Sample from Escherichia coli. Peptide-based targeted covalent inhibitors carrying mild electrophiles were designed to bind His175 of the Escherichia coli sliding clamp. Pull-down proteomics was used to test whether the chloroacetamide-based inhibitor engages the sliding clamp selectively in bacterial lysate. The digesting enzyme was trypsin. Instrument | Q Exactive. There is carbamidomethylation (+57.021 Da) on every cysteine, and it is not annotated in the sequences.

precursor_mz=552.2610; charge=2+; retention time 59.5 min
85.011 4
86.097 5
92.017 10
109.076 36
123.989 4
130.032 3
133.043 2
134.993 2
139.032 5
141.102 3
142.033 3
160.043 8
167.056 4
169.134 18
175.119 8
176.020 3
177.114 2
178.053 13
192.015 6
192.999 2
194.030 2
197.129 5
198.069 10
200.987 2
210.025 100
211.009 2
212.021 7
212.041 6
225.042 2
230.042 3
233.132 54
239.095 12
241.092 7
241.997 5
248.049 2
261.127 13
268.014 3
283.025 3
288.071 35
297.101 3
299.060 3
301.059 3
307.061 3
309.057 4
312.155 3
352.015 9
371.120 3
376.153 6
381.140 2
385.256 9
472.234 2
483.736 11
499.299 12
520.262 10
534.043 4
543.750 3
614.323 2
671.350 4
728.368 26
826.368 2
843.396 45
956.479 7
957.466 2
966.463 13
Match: M[+15.9949]LDGGDNPLR
Confidence: near certain, 99%
Matched intensity: 35%
Backbone bonds with an ion: 8 of 9
Protein: Beta sliding clamp (dnaN, P0A990)
Protein positions: 206-215
Precursor neutral mass: 1102.507 Da
Peaks accounted for:
y1 +R 175.119
y3 +PL 385.256
y4 +N 499.299
y5 +D 614.323
y6 +G 671.350
y7 +G 728.368
y8 +D 843.396
y9 +L 956.479
b2 +M[+15.9949]L 261.127
b3 +D 376.153
y8-NH3 826.368
b2-CH4SO 197.129
b3-CH4SO 312.155
a2 233.132
precursor-CH4SO++ 520.262
precursor-NH3++ 543.750
imm(L/I) 86.097